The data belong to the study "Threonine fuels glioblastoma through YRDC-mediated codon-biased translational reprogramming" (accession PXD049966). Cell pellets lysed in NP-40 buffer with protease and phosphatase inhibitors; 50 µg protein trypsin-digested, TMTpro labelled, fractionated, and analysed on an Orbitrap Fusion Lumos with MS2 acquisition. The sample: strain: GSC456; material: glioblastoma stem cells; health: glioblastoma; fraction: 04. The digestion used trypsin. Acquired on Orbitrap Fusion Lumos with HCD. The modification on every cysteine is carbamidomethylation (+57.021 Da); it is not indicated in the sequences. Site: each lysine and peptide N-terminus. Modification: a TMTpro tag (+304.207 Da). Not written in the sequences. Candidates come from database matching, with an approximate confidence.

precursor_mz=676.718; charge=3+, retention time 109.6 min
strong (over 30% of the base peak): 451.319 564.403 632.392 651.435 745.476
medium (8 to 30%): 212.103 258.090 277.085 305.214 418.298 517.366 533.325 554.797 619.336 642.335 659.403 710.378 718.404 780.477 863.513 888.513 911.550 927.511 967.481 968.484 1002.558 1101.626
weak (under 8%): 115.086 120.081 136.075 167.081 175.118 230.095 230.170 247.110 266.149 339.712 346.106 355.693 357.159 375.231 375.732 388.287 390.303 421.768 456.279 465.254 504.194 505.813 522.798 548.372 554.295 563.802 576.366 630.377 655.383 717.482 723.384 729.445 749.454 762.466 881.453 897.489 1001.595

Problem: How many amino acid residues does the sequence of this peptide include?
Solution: Residue count: 12.

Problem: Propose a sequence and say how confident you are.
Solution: LVDLPCVM(ox)ESLK (0.99)

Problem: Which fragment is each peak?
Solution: 230.10: PC-CO internal | 247.11: VM(ox) internal | 258.09: PC internal | 277.09: M(ox)E internal | 305.21: cleaved tag | 357.16: PCV internal | 390.30: a1 | 418.30: b1 | 451.32: y1 | 504.19: PCVM(ox) internal | 517.37: b2 | 564.40: y2 | 632.39: b3 | 642.34: y8++ | 651.44: y3 | 655.38: parent-CH4SO+++ | 717.48: a4 | 745.48: b4 | 762.47: y4-H2O | 780.48: y4 | 863.51: y5-CH4SO | 927.51: y5 | 1002.56: b6 | 1101.63: b7
Likely also present: IDPVNGQITTIAVLDR, charge 3, m/z 677.06; its peaks: 175.12: y1 | 533.33: b2 | 630.38: b3 | 729.45: b4 | 888.51: y8 | 1001.60: y9